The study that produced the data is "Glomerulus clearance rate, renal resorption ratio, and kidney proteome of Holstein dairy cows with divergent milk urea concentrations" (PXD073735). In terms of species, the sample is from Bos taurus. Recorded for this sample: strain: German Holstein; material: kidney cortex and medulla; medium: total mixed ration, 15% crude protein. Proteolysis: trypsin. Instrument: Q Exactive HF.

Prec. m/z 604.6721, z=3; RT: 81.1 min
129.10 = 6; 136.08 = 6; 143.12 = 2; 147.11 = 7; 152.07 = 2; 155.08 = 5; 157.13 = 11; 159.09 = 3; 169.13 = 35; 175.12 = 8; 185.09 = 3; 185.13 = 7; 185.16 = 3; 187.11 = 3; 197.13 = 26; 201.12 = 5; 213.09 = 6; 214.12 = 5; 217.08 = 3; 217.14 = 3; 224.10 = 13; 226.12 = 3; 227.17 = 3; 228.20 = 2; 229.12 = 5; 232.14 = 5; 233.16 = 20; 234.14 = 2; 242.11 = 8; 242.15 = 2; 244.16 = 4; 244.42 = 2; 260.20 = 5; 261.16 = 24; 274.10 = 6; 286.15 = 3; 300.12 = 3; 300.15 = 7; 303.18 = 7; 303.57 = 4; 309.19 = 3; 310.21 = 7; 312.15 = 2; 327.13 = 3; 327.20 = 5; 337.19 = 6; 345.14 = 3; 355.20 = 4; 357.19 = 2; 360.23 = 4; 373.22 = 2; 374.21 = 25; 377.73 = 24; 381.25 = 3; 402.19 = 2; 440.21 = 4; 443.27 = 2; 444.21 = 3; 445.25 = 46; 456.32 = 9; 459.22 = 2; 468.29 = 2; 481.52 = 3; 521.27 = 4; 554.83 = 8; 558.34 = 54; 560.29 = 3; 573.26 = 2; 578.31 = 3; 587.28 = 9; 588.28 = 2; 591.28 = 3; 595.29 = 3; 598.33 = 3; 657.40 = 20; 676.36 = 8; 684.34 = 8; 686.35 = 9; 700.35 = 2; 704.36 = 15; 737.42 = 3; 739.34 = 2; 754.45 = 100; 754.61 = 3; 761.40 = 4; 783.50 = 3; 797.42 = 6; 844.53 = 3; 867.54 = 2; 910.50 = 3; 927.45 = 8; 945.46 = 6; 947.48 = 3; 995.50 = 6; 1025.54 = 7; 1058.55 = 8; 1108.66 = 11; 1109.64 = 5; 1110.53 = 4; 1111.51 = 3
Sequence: LFVSEGAPGSLPVLAAAGR
Reliability: high, 99%
Other candidates: -
Precursor mass error: +0.2 ppm | Cleavages seen: 12 of 18 | Protein: Methionine--tRNA ligase, cytoplasmic (MARS1, Q2T9L8) | Residues: 3-21 | Observed mass: 1810.994 Da | Residues whose order the peaks leave open: L1-F2, S4-A7, P8-S10
Peak labels:
m/z 175.12: y1
m/z 232.14: y2
m/z 303.18: y3
m/z 374.21: y4
m/z 445.25: y5
m/z 558.34: y6
m/z 657.40: y7
m/z 754.45: y8
m/z 377.73: y8 2+
m/z 867.54: y9
m/z 554.83: y12 2+
m/z 261.16: b2
m/z 360.23: b3
m/z 704.36: b7
m/z 945.46: b10
m/z 1058.55: b11
m/z 286.15: y3-NH3
m/z 357.19: y4-NH3
m/z 737.42: y8-NH3
m/z 686.35: b7-H2O
m/z 927.45: b10-H2O
m/z 233.16: a2
m/z 676.36: a7
m/z 155.08: PG internal
m/z 157.13: LA-CO internal
m/z 169.13: PV-CO internal
m/z 185.13: LA internal
m/z 187.11: VS internal
m/z 197.13: PV internal
m/z 201.12: SL internal
m/z 214.12: AAA internal
m/z 217.08: SE internal
m/z 224.10: PGS-H2O internal
m/z 242.11: PGS internal
m/z 274.10: SEG internal
m/z 310.21: LPV internal
m/z 327.20: LAAA internal
m/z 345.14: SEGA internal
m/z 355.20: PGSL internal
m/z 381.25: PVLA internal